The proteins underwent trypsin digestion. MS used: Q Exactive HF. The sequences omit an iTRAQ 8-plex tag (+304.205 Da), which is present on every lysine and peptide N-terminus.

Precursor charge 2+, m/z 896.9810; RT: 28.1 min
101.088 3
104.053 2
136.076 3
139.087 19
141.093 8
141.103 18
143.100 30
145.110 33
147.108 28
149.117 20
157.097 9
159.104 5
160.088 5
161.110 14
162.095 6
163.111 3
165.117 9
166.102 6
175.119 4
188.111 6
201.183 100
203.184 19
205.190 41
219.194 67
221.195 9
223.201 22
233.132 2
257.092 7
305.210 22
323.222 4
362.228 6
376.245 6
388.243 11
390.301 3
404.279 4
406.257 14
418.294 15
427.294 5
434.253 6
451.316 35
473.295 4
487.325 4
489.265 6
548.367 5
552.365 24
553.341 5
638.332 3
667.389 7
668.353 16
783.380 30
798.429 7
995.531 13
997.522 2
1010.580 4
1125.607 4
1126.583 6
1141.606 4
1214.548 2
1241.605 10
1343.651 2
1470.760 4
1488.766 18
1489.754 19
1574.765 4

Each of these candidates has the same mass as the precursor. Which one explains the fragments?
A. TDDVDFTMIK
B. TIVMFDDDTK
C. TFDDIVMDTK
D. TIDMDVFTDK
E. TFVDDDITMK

Answer: C, TFDDIVMDTK. The counts of b and y ions that match are 2 for A, 6 for B, 11 for C, 4 for D and 2 for E.

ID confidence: 99%
Annotation:
451.316: y1
783.380: b4
552.365: y2
305.210: intact tag
668.353: b3
406.257: b1
995.531: b6
1241.605: b8
798.429: y4
667.389: y3
1010.580: y6
1125.607: y7
104.053: imm. M